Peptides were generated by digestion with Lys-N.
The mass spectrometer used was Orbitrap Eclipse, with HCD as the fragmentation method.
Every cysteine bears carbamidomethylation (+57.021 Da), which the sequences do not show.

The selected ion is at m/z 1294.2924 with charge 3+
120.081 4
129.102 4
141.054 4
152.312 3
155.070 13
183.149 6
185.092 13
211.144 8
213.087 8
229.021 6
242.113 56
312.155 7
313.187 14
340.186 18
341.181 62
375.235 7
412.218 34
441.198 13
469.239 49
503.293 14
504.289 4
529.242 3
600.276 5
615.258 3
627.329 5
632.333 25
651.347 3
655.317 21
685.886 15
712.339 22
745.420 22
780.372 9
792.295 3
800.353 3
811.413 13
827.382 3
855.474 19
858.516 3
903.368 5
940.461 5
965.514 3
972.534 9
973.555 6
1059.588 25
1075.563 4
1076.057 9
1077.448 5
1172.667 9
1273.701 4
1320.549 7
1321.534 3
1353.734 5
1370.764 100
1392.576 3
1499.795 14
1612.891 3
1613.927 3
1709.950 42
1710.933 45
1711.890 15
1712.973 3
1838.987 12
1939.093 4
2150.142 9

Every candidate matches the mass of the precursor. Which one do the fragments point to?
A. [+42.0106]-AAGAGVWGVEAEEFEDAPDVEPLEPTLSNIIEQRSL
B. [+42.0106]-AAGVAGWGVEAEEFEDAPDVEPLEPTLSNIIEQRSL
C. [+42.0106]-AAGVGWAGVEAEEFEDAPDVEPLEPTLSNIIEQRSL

Choice B ([+42.0106]-AAGVAGWGVEAEEFEDAPDVEPLEPTLSNIIEQRSL).

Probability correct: 99%
Peaks accounted for:
120.081  immonium F
183.149  internal PL-CO
185.092  b2
211.144  internal PL
213.087  internal PD
242.113  b3
312.155  internal PDV
313.187  a4
340.186  internal EPL
341.181  b4
375.235  y3
412.218  b5
441.198  internal PDVE
469.239  b6
503.293  y4
627.329  a7
632.333  y5
655.317  b7
685.886  y12(2+)
712.339  b8
745.420  y6
811.413  b9
855.474  y15(2+)
858.516  y7
940.461  b10
972.534  y8
1059.588  y9
1075.563  y19(2+)
1076.057  y19(2+)+i
1172.667  y10
1273.701  y11
1353.734  y12-NH3
1370.764  y12
1499.795  y13
1612.891  y14
1709.950  y15
1838.987  y16
2150.142  y19